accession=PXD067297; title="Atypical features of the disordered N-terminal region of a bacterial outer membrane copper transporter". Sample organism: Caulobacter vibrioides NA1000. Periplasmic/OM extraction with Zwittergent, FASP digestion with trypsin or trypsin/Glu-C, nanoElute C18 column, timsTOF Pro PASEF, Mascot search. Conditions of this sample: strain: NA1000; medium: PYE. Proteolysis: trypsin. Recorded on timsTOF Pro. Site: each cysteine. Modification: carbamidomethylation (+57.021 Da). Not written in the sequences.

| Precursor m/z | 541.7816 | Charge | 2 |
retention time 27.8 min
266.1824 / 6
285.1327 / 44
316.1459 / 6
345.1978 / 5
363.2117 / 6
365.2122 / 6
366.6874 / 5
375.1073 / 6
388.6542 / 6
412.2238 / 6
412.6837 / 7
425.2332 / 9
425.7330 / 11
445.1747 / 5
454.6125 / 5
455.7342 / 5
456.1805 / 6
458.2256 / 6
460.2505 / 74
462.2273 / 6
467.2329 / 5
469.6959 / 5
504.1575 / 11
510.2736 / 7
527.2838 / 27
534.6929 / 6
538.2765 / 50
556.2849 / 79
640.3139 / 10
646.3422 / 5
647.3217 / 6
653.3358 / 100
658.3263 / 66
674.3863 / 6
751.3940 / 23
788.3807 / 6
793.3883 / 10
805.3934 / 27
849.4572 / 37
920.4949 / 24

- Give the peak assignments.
  y(6)	527.2838
b(2) +FH	285.1327
b(5) +VTA	556.2849
b(6) +P	653.3358
b(8) +PV	849.4572
b(8)++	425.2332
b(9) +A	920.4949
b(4)-H2O	467.2329
b(5)-H2O	538.2765

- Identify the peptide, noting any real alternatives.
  {"FHVTAPPVASG": "99%"}

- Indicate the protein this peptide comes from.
  Beta-barrel assembly machine (BAM) protein BamB (bamB, A0A0H3C8T6), residues 118 to 128.

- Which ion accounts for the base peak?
  The signal at m/z 653.3358 is annotated b(6): the first 6 residues (FHVTAP), charge 1+.

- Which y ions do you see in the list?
  y6.

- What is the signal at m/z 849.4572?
  Ion: b(8). m/z: 849.4572. Corresponds to the first 8 residues (FHVTAPPV), charge 1+.